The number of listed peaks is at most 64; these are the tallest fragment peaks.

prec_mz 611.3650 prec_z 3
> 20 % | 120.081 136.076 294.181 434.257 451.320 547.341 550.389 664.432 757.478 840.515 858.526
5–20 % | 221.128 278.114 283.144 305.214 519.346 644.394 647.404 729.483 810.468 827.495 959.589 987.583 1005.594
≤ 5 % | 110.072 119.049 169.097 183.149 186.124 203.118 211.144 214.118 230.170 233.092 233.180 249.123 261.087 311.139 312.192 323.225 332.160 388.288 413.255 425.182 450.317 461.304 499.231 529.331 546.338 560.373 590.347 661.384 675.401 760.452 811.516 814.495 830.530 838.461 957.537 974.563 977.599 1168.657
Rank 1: (+304.21)-EIPLTFYNVK(+304.21) (0.99)
Chemical formula: C75[13C]14H140N14[15N]4O22; Calculated mass: 1831.0741 Da; Error: -0.5 ppm; Explained intensity: 91%; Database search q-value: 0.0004; Protein's organism: Python bivittatus; Precursor neutral mass: 1831.073 Da; Stretches of unproven order: none
Identified fragments: imm(F) (120.08), imm(Y) (136.08), internal-IP-CO (183.15), internal-NV-CO (186.12), internal-IP (211.14), internal-NV (214.12), internal-TF-CO (221.13), internal-TF (249.12), internal-YN (278.11), internal-FY-CO (283.14), internal-PLT-H2O (294.18), whole tag (305.21), internal-FY (311.14), internal-PLT (312.19), internal-FYN (425.18), b1 (434.26), y1 (451.32), a2 (519.35), b2-H2O (529.33), b2 (547.34), y2 (550.39), b3 (644.39), y3-NH3 (647.40), y3 (664.43), a4 (729.48), b4 (757.48), y4-NH3 (810.47), y4 (827.50), a5 (830.53), b5-H2O (840.52), b5 (858.53), y5-NH3 (957.54), y5 (974.56), a6 (977.60), b6-H2O (987.58), b6 (1005.59), b7 (1168.66)

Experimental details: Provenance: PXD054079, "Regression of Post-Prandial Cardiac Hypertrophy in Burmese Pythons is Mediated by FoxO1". Source organism: Python bivittatus. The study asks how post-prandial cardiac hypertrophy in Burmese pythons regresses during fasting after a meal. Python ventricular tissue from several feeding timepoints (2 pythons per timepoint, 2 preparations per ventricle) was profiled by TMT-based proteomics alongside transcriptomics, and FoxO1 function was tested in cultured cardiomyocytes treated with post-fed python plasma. The sample: material: heart ventricle tissue; mixed: pooled feeding timepoints (TMT multiplex). The protease here was trypsin. The peptides were measured on Q Exactive HF-X. These are deconvoluted peaks, so an ion of higher charge, the precursor included, can appear at its 1+ m/z.